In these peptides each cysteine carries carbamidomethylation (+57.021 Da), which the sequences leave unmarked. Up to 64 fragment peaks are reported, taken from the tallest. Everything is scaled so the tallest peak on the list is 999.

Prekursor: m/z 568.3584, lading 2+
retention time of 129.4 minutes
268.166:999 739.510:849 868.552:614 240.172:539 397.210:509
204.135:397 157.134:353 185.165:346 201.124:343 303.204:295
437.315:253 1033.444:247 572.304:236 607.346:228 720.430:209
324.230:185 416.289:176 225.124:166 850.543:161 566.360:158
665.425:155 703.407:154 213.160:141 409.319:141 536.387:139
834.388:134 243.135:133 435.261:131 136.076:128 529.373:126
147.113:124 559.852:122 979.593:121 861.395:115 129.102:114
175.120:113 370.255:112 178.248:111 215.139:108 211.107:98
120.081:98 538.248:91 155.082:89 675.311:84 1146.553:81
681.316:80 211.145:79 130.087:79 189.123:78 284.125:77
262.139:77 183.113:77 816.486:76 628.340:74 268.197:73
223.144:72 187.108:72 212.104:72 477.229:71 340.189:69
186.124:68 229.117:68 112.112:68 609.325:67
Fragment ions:
  147.113 y1 +K
  204.135 y2 +G
  303.204 y3 +V
  416.289 y4 +L
  529.373 y5 +L
  739.510 y7 +PL
  370.255 y7(2+)
  868.552 y8 +E
  268.166 b2 +(+26.02)-LQ
  397.210 b3 +E
  607.346 b5 +PL
  720.430 b6 +L
  129.102 y1-H2O
  130.087 y1-NH3
  186.124 y2-H2O
  187.108 y2-NH3
  850.543 y8-H2O
  979.593 y9-NH3
  703.407 b6-NH3
  816.486 b7-NH3
  112.112 a1
  240.172 a2
  559.852 p-NH3(2+)
  185.165 LV-CO internal
  211.145 PL internal
  213.160 LV internal
  324.230 PLL internal
  340.189 EPL internal
  437.315 PLLL internal
First choice: (+26.02)-LQEPLLLVGK - highly likely, 90%
Mods: an acetaldehyde adduct on the N-terminus; Share of listed intensity explained: 63%; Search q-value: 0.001; From protein: Small ribosomal subunit protein uS9 (rps-16, Q22054); Protein positions: 49-58; Protein's organism: Caenorhabditis elegans

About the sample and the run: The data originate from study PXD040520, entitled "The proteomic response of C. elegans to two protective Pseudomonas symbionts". Source species: Caenorhabditis elegans. Sample details: material: whole body; genotype: wild type; treatment: Escherichia coli OP50 (control); time: 12 h post L4 (young adult); medium: peptone-free medium plates. Digestion of the proteins employed trypsin. The measurements used Orbitrap Fusion Lumos as the mass spectrometer and HCD for fragmentation.